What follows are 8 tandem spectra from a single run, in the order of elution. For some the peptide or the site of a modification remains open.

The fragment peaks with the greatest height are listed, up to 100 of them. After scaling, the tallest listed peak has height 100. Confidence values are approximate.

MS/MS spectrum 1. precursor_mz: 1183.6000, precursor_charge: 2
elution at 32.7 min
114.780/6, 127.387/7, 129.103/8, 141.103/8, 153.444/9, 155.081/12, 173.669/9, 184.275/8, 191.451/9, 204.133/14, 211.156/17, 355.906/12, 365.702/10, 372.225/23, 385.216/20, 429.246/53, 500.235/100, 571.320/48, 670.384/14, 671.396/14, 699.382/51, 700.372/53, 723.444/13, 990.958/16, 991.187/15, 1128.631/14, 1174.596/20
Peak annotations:
204.133 y2+
372.225 y4+
429.246 y5+
571.320 y7+
670.384 y8+
385.216 b3+
699.382 b6+
129.103 y1-H2O+
1174.596 parent-H2O++
155.081 int(GP)
Leading candidate: RVENSIPAAGETQ(deam)NVEVAAGPAGK (45%); alternatively RVEN(deam)SIPAAGETQNVEVAAGPAGK (20%); alternatively RVENSIPAAGETQN(deam)VEVAAGPAGK (20%)
Organism: Homo sapiens
Measured neutral mass: 2365.185 Da

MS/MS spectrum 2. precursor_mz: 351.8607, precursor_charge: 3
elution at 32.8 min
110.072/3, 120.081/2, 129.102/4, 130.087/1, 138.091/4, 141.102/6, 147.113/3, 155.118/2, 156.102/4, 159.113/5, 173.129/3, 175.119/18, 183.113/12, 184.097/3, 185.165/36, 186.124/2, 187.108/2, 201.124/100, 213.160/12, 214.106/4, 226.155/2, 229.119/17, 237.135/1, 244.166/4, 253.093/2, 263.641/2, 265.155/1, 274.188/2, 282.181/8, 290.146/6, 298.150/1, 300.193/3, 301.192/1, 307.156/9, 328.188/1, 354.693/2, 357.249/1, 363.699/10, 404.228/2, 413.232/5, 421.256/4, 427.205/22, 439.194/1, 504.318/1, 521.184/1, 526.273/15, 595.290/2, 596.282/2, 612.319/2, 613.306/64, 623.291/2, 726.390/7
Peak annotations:
175.119 y1+
290.146 y2+
427.205 y3+
214.106 y3++
526.273 y4+
263.641 y4++
613.306 y5+
307.156 y5++
726.390 y6+
363.699 y6++
413.232 y7++
229.119 b2+
328.188 b3+
595.290 y5-H2O+
596.282 y5-NH3+
298.150 y5-H2O++
354.693 y6-H2O++
404.228 y7-H2O++
201.124 a2+
300.193 a3+
159.113 int(SV-CO)
185.165 int(LV-CO)
187.108 int(SV)
213.160 int(LV)
237.135 int(VH)
253.093 int(HN(deam))
439.194 int(SVHN(deam))
110.072 imm H
Leading candidate: DLVLSVHN(deam)R (99%)
Modifications: deamidation on N8
Organism: Homo sapiens
Measured neutral mass: 1052.560 Da

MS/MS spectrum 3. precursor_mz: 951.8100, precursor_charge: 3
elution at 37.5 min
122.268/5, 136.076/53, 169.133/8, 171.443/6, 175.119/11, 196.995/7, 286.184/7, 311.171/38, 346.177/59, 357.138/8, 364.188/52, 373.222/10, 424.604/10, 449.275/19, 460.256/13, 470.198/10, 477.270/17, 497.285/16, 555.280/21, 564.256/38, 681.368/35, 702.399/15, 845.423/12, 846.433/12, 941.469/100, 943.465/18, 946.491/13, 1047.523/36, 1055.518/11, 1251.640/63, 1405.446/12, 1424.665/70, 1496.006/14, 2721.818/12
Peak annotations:
175.119 y1+
373.222 y3+
460.256 y4+
941.469 y9+
1055.518 y10+
1251.640 y12+
564.256 b6+
845.423 b9+
946.491 b10+
1047.523 b11+
846.433 y16-NH3++
311.171 int(PVN)
555.280 int(PLSQE)
Leading candidate: HGGSPQPLATTPLSQEPVNPPSEASPTR selected as M+1 (90%)
Modifications: none
Organism: Homo sapiens
Measured neutral mass: 2852.408 Da (M+1 peak)

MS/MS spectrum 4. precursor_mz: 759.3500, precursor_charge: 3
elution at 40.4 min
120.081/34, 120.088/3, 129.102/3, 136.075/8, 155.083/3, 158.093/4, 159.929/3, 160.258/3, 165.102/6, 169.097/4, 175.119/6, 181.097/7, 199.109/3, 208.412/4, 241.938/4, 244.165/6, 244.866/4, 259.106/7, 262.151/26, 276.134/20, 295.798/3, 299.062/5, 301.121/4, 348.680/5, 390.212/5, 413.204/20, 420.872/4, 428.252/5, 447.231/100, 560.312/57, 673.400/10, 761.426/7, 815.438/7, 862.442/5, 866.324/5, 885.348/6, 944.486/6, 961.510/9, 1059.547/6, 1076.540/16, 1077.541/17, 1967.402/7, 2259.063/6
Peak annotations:
175.119 y1+
262.151 y2+
390.212 y3+
447.231 y4+
560.312 y5+
673.400 y6+
961.510 y9+
1076.540 y10+
276.134 b2+
158.093 y1-NH3+
944.486 y9-NH3+
259.106 b2-NH3+
181.097 int(PT-H2O)
199.109 int(PT)
413.204 int(PTVD)
428.252 int(NSLL)
120.081 imm F
136.075 imm Y
1077.541 y10+ iso1
Leading candidate: FQSDSSSYPTVDSNSLLGQSR selected as M+1 (90%)
Modifications: none
Organism: Homo sapiens
Measured neutral mass: 2275.028 Da (M+1 peak)

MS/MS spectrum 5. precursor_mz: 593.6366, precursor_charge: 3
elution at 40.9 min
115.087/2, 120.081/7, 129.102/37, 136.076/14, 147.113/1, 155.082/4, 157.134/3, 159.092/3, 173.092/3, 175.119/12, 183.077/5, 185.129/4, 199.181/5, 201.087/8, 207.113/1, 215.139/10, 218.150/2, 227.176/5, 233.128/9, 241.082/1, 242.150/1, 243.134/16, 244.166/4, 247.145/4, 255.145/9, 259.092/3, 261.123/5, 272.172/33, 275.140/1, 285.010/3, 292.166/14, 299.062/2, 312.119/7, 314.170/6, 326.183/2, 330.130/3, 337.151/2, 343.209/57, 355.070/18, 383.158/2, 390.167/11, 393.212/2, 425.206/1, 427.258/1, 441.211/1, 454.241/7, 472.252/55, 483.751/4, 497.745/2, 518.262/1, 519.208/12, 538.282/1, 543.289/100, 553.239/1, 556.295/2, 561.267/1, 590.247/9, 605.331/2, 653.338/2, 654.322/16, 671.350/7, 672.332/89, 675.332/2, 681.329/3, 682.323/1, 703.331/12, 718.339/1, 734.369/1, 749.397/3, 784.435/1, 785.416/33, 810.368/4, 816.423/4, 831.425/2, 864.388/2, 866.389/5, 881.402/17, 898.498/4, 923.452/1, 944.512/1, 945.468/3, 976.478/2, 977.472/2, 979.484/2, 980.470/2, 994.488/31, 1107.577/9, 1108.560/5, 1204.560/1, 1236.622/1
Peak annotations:
175.119 y1+
272.172 y2+
343.209 y3+
472.252 y4+
543.289 y5+
672.332 y6+
785.416 y7+
393.212 y7++
898.498 y8+
292.166 b2+
681.329 b5+
810.368 b6+
881.402 b7+
994.488 b8+
497.745 b8++
1107.577 b9+
1236.622 b10+
255.145 y2-NH3+
326.183 y3-NH3+
454.241 y4-H2O+
275.140 b2-NH3+
976.478 b8-H2O+
157.134 int(AL-CO)
173.092 int(EA-CO)
183.077 int(EA-H2O)
185.129 int(AL)
199.181 int(LL-CO)
201.087 int(EA)
215.139 int(LQ(deam)-CO)
227.176 int(LL)
233.128 int(PY-CO)
241.082 int(EE-H2O)
243.134 int(LQ(deam))
259.092 int(EE)
261.123 int(PY)
312.119 int(EEA-H2O)
314.170 int(EAL)
330.130 int(EEA)
390.167 int(PYE)
427.258 int(EALL)
518.262 int(KPYE)
519.208 int(PYEE)
590.247 int(PYEEA)
703.331 int(PYEEAL)
136.076 imm Y
Leading candidate: YKPYEEALLQ(deam)AEAPR (98%)
Modifications: deamidation on Q10
Organism: Homo sapiens
Measured neutral mass: 1777.888 Da

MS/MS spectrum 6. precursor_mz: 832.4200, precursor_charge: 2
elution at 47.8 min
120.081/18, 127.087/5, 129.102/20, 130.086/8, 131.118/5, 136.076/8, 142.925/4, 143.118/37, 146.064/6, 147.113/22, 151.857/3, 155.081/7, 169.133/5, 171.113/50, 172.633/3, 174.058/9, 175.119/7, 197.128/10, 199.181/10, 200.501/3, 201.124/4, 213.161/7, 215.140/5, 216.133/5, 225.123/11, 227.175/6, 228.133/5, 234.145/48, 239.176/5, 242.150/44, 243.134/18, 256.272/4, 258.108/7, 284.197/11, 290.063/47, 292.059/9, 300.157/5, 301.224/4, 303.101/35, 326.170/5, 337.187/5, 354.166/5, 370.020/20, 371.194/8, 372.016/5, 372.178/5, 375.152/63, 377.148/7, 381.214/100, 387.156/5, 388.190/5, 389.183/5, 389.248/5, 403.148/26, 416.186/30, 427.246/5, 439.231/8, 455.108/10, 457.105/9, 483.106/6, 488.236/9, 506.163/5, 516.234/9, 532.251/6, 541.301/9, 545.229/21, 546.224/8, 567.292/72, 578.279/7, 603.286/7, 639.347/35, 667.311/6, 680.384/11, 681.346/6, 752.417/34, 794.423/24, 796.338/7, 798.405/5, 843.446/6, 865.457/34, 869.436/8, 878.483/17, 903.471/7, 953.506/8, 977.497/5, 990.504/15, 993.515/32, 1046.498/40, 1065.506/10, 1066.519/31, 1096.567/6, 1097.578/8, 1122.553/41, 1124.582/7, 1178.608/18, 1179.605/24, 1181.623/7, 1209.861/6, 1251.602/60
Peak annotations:
147.113 y1+
234.145 y2+
381.214 y3+
567.292 y4+
680.384 y5+
794.423 y6+
865.457 y7+
993.515 y8+
1122.553 y9+
1251.602 y10+
171.113 b2+
284.197 b3+
541.301 b5+
798.405 b7+
869.436 b8+
1096.567 b10+
129.102 y1-H2O+
130.086 y1-NH3+
216.133 y2-H2O+
143.118 a2+
371.194 int(LQE)
120.081 imm F
1097.578 b10+ iso1
Leading candidate: AVLQEEQANLWFSK selected as M+1 (90%)
Modifications: none
Organism: Homo sapiens
Measured neutral mass: 1662.825 Da (M+1 peak)

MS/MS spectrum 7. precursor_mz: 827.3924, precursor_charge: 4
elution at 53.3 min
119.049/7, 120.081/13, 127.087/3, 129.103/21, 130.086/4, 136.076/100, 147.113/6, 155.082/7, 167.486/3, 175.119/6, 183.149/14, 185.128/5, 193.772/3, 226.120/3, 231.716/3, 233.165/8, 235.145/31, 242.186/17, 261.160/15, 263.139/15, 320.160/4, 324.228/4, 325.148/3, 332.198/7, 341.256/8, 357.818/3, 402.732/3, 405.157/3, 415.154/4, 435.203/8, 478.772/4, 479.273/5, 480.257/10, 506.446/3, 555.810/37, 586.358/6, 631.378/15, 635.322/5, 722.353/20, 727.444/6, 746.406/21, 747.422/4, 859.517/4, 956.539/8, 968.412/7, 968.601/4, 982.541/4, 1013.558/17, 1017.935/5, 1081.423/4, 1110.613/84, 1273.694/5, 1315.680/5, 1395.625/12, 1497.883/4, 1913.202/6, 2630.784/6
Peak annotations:
147.113 y1+
631.378 y6+
746.406 y7+
956.539 y9+
478.772 y9++
1013.558 y10+
1110.613 y11+
555.810 y11++
263.139 b2+
320.160 b3+
129.103 y1-H2O+
130.086 y1-NH3+
242.186 y2-H2O+
235.145 a2+
127.087 int(PG-CO)
155.082 int(PG)
415.154 int(GDQN)
120.081 imm F
136.076 imm Y
479.273 y9++ iso1
Leading candidate: YVGFDSWDKYQMGDQNVYPGPIDNSGLLK (90%)
Modifications: none
Organism: Homo sapiens
Measured neutral mass: 3305.540 Da
Further peaks fit a co-eluting peptide: IFAMDENLSSIMER, 2+, precursor 828.39. Ions: y1+ 175.119, b2+ 261.160, b3+ 332.198, y3+ 435.203, y6+ 722.353, y12+ 1395.625

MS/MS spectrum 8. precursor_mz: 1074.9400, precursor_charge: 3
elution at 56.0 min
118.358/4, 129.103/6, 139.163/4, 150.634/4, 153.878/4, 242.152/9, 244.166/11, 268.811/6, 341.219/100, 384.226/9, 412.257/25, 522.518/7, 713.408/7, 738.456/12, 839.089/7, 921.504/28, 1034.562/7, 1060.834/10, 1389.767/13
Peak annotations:
244.166 y2+
341.219 y3+
412.257 y4+
713.408 y7+
921.504 y9+
1034.562 y10+
1389.767 y14+
242.152 b2+
738.456 b7+
129.103 y1-H2O+
384.226 int(AQLA)
Leading candidate: IQAQLALKPGLIGNANMVGLANLHAMGIAPPK selected as M+1 (90%)
Modifications: none
Organism: Homo sapiens
Measured neutral mass: 3221.798 Da (M+1 peak)

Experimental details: Sample source (organism): Homo sapiens. The peptides come from proteins digested with trypsin. Fragmentation mode: HCD.